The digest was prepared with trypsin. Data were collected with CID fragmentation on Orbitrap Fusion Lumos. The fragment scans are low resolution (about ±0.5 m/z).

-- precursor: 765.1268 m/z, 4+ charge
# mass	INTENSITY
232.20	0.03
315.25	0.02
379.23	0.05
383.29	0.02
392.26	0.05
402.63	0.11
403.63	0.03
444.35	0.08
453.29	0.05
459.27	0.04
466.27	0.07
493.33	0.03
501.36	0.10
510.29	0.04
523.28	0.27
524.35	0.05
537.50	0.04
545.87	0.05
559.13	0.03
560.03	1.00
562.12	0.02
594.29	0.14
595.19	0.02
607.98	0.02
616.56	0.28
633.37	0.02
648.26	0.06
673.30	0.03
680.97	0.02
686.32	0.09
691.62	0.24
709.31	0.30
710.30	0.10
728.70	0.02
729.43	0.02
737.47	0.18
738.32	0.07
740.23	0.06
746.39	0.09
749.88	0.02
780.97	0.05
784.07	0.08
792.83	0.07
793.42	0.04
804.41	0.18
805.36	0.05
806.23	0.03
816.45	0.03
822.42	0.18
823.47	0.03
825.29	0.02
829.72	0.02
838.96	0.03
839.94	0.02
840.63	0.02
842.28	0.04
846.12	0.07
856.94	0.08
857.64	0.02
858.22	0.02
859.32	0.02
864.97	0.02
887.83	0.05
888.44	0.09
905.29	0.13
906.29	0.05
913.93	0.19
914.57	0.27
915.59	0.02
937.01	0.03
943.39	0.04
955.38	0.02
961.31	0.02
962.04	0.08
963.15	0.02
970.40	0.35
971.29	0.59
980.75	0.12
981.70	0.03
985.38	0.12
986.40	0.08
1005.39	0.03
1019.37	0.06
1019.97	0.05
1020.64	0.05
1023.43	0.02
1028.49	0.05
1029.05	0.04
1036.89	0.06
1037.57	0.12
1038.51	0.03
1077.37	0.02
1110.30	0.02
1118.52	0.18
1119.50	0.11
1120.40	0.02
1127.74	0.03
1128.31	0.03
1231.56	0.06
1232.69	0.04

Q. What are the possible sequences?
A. [+229.1629]-M[+15.9949]QDAITNVINQSDVQGLYLDAGSM[+15.9949]GR [almost certain, 99%]

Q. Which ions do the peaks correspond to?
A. y2 232.20, y3 379.23, y4 466.27, y5 523.28, y5 isotope 524.35, b8^2+ 560.03, y6 594.29, y6 isotope 595.19, b9^2+ 616.56, y7 709.31, y7 isotope 710.30, b11^2+ 737.47, y15-H2O^2+ 784.07, b5 804.41, y8 822.42, y8 isotope 823.47, y16^2+ 856.94, b6-NH3 or b14^2+ 888.44, y17^2+ 913.93, y18^2+ 970.40, b16-H2O^2+ 971.29, b16^2+ 980.75, y9 985.38, y9 isotope 986.40, y19^2+ 1019.97, y21^2+ 1127.74

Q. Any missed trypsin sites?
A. No.